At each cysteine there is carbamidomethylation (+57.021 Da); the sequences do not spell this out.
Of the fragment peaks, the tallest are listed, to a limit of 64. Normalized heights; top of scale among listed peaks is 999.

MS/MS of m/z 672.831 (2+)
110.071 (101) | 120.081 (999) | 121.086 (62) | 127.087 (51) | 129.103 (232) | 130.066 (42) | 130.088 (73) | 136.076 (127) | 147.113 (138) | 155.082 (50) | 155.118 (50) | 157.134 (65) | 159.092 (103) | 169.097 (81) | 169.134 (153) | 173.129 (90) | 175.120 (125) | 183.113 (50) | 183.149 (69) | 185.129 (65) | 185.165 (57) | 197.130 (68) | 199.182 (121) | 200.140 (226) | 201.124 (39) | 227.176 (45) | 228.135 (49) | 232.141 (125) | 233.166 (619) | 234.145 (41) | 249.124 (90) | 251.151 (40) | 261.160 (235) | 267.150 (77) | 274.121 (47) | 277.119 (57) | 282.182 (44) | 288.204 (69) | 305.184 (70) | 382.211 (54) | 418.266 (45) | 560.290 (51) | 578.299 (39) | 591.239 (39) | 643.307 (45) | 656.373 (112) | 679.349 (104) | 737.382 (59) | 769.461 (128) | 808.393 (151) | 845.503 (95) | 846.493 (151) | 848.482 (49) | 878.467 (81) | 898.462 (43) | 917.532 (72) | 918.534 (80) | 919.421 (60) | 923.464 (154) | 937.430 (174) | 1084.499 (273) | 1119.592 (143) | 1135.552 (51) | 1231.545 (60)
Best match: LFFEETCLASK, confident
Mods: only the fixed ones; Cleavages seen: 10 of 10; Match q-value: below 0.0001; Measured neutral mass: 1343.647 Da; Order not fixed by the main ion series: none
What each peak is: 120.081 [immonium F], 121.086 [immonium F+i], 129.103 [y1-H2O], 130.088 [y1-NH3], 147.113 [y1], 157.134 [LA-CO internal], 185.129 [LA internal], 233.166 [a2], 234.145 [y2], 249.124 [FE-CO internal], 261.160 [b2], 274.121 [CL internal], 277.119 [FE internal], 305.184 [y3], 418.266 [y4], 560.290 [y5-H2O], 578.299 [y5], 679.349 [y6], 808.393 [y7], 919.421 [y8-H2O], 937.430 [y8], 1084.499 [y9], 1231.545 [y10]

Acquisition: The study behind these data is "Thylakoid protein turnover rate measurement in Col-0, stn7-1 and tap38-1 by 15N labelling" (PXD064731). Species of origin: Arabidopsis thaliana. Sample conditions: strain: Col-0; genotype: wild type; treatment: 15N metabolic labelling. Protein digestion was performed with trypsin. Instrument: Orbitrap Exploris 240, HCD.